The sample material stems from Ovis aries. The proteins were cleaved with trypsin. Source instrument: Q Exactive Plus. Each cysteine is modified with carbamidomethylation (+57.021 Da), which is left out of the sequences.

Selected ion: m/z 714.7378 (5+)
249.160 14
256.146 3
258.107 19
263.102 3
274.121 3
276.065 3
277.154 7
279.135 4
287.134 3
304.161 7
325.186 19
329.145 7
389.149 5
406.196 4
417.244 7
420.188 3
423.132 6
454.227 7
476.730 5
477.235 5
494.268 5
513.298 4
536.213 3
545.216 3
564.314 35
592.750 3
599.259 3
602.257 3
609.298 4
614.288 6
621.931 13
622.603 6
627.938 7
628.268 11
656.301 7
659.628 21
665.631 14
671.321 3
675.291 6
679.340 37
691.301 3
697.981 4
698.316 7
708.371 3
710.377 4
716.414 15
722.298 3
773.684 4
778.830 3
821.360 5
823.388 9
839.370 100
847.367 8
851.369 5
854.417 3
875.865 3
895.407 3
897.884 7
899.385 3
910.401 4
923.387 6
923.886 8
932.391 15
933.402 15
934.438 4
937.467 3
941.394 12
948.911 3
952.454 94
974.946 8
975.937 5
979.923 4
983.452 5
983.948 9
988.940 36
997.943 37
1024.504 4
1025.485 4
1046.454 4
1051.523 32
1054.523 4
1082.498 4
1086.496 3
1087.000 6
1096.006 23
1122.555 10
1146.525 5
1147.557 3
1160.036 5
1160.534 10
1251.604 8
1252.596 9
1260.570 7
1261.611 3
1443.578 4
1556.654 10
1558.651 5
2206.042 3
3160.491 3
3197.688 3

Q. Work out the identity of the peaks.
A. 304.161 (y2 +ER), 417.244 (y3 +L), 564.314 (y4 +F), 679.340 (y5 +D), 839.370 (y6 +C), 420.188 (y6++), 952.454 (y7 +L), 476.730 (y7++), 1051.523 (y8 +V), 1122.555 (y9 +A), 1251.604 (y10 +E), 277.154 (b2 +LY), 406.196 (b3 +E), 477.235 (b4 +A), 614.288 (b5 +H), 671.321 (b6 +G), 895.407 (b8 +SH), 1443.578 (b12), 722.298 (b12++), 1556.654 (b13 +L), 778.830 (b13++), 847.367 (b14++ +H), 897.884 (b15++ +T), 941.394 (b16++ +S), 627.938 (b16+++), 997.943 (b17++ +L), 665.631 (b17+++), 697.981 (b18+++ +P), 1096.006 (b19++ +V), 1160.036 (b20++ +Q), 773.684 (b20+++), 287.134 (y2-NH3), 821.360 (y6-H2O), 934.438 (y7-H2O), 932.391 (b16-H2O++), 988.940 (b17-H2O++), 1087.000 (b19-H2O++), 249.160 (a2), 258.107 (QE internal), 263.102 (DF internal), 274.121 (LC internal), 276.065 (DC internal), 325.186 (PVQ internal), 329.145 (QEA internal), 389.149 (LCD internal), 423.132 (CDF internal), 454.227 (PVQE internal), 536.213 (LCDF internal), 628.268 (b16+++ isotope), 698.316 (b18+++ isotope), 1160.534 (b20++ isotope)

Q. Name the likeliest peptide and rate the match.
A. LYEAHGSHSDCWLHTSLPVQEAVLCDFLER
ID confidence: high, 99%
Alternatives: none in contention

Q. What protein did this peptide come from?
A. Mannosidase alpha class 2C member 1 (MAN2C1, A0AC11CFF1), residues 977 to 1006.